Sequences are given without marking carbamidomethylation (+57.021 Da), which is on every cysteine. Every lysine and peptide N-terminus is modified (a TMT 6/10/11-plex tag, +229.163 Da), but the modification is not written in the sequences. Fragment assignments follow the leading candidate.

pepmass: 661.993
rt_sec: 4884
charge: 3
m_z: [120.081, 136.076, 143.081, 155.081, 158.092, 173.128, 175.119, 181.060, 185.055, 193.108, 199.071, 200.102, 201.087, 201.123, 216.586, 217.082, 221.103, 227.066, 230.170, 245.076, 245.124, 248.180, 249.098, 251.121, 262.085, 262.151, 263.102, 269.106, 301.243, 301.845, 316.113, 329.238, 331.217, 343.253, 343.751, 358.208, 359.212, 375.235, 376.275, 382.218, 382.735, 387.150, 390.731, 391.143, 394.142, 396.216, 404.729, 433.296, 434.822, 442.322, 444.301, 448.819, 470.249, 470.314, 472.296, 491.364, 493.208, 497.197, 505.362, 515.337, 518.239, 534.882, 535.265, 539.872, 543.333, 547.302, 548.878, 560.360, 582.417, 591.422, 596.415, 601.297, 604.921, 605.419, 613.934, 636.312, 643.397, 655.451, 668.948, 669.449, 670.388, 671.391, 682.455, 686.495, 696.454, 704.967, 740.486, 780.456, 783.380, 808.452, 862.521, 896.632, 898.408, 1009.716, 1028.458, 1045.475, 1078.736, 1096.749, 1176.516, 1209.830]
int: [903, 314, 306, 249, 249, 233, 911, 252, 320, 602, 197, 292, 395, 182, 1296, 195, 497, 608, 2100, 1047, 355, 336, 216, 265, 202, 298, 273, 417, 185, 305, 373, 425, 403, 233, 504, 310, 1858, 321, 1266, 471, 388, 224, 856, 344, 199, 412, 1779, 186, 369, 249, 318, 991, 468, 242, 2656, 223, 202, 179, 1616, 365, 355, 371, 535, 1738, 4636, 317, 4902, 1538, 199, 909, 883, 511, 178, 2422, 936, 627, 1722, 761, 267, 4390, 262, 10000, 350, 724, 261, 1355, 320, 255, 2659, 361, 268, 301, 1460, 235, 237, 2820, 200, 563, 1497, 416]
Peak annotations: F immonium = 120.081; y1-NH3+ = 158.092; int LS-CO = 173.128; y1+ = 175.119; int AQ = 200.102; int LS = 201.123; intact tag = 230.170; y2-NH3+ = 245.124; int TC = 262.085; y2+ = 262.151; int FD = 263.102; int HM = 269.106; a1+ = 331.217; y3-NH3+ = 358.208; b1+ = 359.212; y3+ = 375.235; int MFD = 394.142; b5-NH3++ = 396.216; b5++ = 404.729; a2+ = 444.301; b6++ = 470.249; b2+ = 472.296; a3+ = 515.337; y4-NH3+ = 518.239; y4+ = 535.265; b3+ = 543.333; b8++ = 601.297; y5+ = 636.312; a4+ = 643.397; b4+ = 671.391; a5+ = 780.456; y6+ = 783.380; b5+ = 808.452; y7+ = 898.408; y8-NH3+ = 1028.458; y8+ = 1045.475; y9+ = 1176.516
Proposed peptides:
1. ELAQHMFDFTCLSR (firm)
Modifications: only the fixed ones
Formula: C84[13C]4H135N22[15N]O25S2
Theoretical neutral mass: 1982.9545 Da
Share of listed intensity explained: 51%
Measured neutral mass: 1982.957 Da
Order not fixed by the main ion series: none

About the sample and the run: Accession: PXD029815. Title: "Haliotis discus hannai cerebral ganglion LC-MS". Source organism: Haliotis discus hannai. Conditions of this sample: run type: fraction series; material: cerebral ganglion; time of day: 00:00 (group D) and 12:00 (group L) mixed in TMT set. Digestion of the proteins employed trypsin. Mass spectrometer LTQ FT, fragmentation HCD.